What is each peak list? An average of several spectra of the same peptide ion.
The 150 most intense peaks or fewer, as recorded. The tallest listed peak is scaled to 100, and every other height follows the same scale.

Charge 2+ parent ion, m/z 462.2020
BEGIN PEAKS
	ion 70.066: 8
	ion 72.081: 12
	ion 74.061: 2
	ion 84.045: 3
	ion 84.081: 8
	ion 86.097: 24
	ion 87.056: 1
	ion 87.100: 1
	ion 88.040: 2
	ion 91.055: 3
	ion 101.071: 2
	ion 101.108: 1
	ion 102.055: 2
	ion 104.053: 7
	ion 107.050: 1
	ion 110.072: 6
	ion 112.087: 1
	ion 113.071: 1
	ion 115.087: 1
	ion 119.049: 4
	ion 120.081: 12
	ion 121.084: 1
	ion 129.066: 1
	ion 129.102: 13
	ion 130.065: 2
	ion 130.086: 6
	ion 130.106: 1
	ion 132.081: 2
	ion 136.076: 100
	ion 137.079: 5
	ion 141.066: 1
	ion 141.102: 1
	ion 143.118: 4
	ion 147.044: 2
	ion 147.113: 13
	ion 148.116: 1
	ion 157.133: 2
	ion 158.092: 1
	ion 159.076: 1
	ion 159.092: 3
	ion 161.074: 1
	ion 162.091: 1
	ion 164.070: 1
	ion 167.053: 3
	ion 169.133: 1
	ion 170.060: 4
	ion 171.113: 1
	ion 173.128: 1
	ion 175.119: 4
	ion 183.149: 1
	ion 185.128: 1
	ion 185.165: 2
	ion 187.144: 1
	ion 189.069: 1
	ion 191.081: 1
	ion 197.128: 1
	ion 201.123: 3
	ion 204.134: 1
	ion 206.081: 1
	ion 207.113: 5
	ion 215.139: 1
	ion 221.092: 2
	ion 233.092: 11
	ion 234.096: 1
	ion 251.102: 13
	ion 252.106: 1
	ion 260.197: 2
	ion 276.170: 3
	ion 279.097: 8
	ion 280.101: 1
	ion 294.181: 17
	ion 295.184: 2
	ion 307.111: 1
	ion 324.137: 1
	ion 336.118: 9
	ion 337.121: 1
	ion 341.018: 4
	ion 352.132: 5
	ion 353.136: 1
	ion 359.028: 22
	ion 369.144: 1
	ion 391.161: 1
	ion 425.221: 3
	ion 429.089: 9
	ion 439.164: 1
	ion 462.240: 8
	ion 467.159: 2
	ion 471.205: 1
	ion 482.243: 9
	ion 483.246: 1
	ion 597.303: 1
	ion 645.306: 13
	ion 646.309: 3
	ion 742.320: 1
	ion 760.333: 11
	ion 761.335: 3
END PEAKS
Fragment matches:
84.081	imm(K-NH3)
88.040	imm(D)
101.108	imm(K)
104.053	imm(M)
120.081	imm(F)
121.084	imm(F) M+1
129.102	y1-H2O
130.086	y1-NH3
130.106	y1-H2O M+1
136.076	imm(Y)
137.079	imm(Y) M+1
147.113	y1
148.116	y1 M+1
161.074	internal-GM-CO
189.069	internal-GM
221.092	internal-YG
251.102	a2
252.106	a2 M+1
276.170	y2-H2O
279.097	b2
280.101	b2 M+1
294.181	y2
295.184	y2 M+1
336.118	internal-DYG
337.121	internal-DYG M+1
352.132	internal-YGM
353.136	internal-YGM M+1
425.221	y3
467.159	internal-DYGM
482.243	y4
483.246	y4 M+1
645.306	y5
646.309	y5 M+1
742.320	y6-H2O
760.333	y6
761.335	y6 M+1
Peptide candidates:
1. YDYGMFK, 0.99
Modified residues: none | Formula: C44H58N8O12S | Theoretical neutral mass: 922.3895 Da | Intensity explained: 60% | Backbone bonds with an ion: 6 of 6 | From protein: Glycogen phosphorylase (glgP, P0AC86) | Location: 151-157

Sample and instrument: Derived from Escherichia coli. Fragmentation: HCD.